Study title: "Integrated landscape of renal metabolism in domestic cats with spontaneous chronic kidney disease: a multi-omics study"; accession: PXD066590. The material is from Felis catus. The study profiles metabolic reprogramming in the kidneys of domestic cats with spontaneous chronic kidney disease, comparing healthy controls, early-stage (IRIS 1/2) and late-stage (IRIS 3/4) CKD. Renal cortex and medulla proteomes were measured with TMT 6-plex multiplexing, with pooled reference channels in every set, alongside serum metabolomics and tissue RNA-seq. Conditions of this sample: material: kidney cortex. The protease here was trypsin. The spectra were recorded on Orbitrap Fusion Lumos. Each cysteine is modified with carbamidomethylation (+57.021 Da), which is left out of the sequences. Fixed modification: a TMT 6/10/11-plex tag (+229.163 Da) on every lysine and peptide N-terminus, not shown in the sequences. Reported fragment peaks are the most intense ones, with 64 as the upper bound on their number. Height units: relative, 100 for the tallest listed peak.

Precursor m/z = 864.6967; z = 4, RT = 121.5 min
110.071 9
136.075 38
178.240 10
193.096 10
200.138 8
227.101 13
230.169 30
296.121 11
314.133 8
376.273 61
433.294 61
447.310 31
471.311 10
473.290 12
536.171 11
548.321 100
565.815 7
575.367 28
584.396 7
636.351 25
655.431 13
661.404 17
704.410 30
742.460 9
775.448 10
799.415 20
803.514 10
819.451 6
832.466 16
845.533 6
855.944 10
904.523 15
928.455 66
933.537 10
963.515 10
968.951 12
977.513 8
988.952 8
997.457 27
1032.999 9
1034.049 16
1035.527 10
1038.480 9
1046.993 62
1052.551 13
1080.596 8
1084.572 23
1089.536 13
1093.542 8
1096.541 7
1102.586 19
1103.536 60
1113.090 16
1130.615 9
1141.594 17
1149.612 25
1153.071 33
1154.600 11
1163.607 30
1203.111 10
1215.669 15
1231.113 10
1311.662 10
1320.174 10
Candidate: SGVYYEPACTQTVNHGVLVVGYGNLN[Deamidated]GK (99%)
Mass error: -0.6 ppm
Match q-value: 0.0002
Source protein: Cathepsin S (CTSS, A0ABI7ZVM4)
Ions assigned:
| m/z | ion |
|---|---|
| 548.32 | y3 |
| 928.46 | b6 |
| 1046.99 | b17^2+ |
| 433.29 | y2 |
| 376.27 | y1 |
| 1103.54 | b18^2+ |
| 136.08 | imm(Y) |
| 1153.07 | b19^2+ |
| 230.17 | whole tag |
| 997.46 | b16^2+ |
| 636.35 | b4 |
| 799.42 | b5 |
| 661.40 | y4 |
| 832.47 | y6 |
| 227.10 | int(EP) |
| 1052.55 | y8 |
| 968.95 | b15^2+ |
| 473.29 | b3 |
| 1320.17 | y23-H2O^2+ |
| 1035.53 | y8-NH3 |
| 775.45 | y5 |
| 1231.11 | b21^2+ |
| 1038.48 | b17-NH3^2+ |
| 110.07 | imm(H) |
| 988.95 | b16-NH3^2+ |
| 1096.54 | b8 |